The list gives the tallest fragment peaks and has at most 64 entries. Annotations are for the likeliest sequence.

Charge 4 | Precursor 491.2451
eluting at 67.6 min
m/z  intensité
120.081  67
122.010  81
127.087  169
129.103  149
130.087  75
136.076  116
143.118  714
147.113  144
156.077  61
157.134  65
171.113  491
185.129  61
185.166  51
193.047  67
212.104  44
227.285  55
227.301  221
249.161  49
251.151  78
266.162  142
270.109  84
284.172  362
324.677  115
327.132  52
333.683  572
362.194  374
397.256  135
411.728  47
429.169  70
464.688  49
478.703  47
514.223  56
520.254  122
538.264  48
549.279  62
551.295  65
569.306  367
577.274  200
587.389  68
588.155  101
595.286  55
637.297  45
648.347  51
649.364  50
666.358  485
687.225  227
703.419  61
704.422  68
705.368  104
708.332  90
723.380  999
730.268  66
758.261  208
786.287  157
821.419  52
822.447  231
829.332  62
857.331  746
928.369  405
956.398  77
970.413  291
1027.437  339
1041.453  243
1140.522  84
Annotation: y1 147.113; y2 284.172; y3 397.256; y5 569.306; y6 666.358; y6²⁺ 333.683; y7 723.380; y7²⁺ 362.194; y8 822.447; y8²⁺ 411.728; b2 171.113; b7 758.261; b8 857.331; b8²⁺ 429.169; b9 956.398; b9²⁺ 478.703; b10 1027.437; b10²⁺ 514.223; b11 1140.522; y1-H2O 129.103; y1-NH3 130.087; y2-H2O 266.162; y5-H2O 551.295; y6-H2O 648.347; y6-H2O²⁺ 324.677; y7-H2O 705.368; a2 143.118; a7 730.268; a8 829.332; internal AL-CO 157.134; internal AL 185.129; internal GPG 212.104; internal IH 251.151; internal PGD 270.109; internal GPGD 327.132; internal PGDIH 520.254
Rank 1: VAC[+45.9877]GDEHVVALVGPGDIHK [confident]
Mass error: +0.7 ppm | Share of listed intensity explained: 71% | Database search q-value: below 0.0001 | Observed mass: 1960.951 Da | Order not fixed by the main ion series: V1-A2, C3-H7, G15-D16

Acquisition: Species of origin: Arabidopsis thaliana. Sample details: strain: Col-0; material: seedlings, 7-day-old; extract: streptavidin pull-down of biotinylated proteins, on-bead trypsin digest. Digestion: trypsin. Fragmentation by HCD; spectra measured on Orbitrap Exploris 480.